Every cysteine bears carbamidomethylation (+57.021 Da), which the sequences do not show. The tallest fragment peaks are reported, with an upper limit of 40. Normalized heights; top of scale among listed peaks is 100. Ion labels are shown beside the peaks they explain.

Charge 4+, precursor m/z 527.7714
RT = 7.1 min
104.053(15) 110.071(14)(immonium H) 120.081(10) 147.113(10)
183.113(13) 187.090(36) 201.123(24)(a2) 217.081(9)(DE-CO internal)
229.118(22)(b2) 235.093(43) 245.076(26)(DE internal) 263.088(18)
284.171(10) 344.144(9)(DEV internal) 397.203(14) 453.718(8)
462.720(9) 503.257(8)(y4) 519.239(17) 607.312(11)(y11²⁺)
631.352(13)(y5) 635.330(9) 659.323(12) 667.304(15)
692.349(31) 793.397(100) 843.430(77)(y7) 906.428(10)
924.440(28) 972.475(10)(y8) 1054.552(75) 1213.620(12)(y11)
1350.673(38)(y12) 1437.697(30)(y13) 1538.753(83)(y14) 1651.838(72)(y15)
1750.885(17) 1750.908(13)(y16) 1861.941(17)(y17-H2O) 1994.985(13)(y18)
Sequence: LDEVITSHGAIEPDKDNVR
Posterior probability: 0.99
Mass error: +0.9 ppm; Matched intensity: 50%; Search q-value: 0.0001; Measured neutral mass: 2107.056 Da; Order not shown by the fragments: G9-I11, P13-D14, D16-R19
Further peaks fit a co-eluting peptide: MMTGGFFHK (2+, m/z 528.24): y1 147.11, b2 263.09, y2 284.17, y5 635.33, y6 692.35, y7 793.40, y8 924.44

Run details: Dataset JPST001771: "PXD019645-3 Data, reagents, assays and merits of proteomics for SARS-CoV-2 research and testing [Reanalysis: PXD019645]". Conditions of this sample: material: cells. The sample was digested using trypsin. MS/MS acquired on Orbitrap Fusion Lumos.